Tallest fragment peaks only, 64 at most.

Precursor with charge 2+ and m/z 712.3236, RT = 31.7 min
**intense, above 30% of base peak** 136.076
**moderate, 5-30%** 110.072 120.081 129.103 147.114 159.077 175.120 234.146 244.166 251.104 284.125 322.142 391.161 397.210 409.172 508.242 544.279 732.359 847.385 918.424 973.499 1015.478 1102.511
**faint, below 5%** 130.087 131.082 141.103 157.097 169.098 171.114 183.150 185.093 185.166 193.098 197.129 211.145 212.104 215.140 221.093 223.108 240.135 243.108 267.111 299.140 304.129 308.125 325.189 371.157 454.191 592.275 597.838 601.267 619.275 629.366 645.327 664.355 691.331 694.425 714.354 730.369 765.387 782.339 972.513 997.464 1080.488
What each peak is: immonium F 120.081, y1-H2O 129.103, y1-NH3 130.087, a2 131.082, immonium Y 136.076, int(PA-CO) 141.103, y1 147.114, int(SP-CO) 157.097, b2 159.077, int(PA) 169.098, int(SP) 185.093, int(GY-CO) 193.098, int(GY) 221.093, int(YS-CO) 223.108, y2 234.146, int(YS) 251.104, int(PAD) 284.125, b3-H2O 304.129, int(GYS) 308.125, b3 322.142, int(SPAD) 371.157, b4-H2O 391.161, y3 397.210, b4 409.172, y9 2+ 508.242, y4 544.279, int(PADSTF) 619.275, y5 645.327, y6-H2O 714.354, y6 732.359, y7 847.385, y8 918.424, y9-H2O 997.464, y9 1015.478, y10 1102.511
Potential peptides: {"TGYSPADSTFYSK": 0.99}
Mods: none; Chemical formula: C64H90N14O23; Calculated mass: 1422.6303 Da; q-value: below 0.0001; Neutral mass: 1422.633 Da

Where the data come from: The sample was digested using trypsin. Peptide fragmentation: HCD.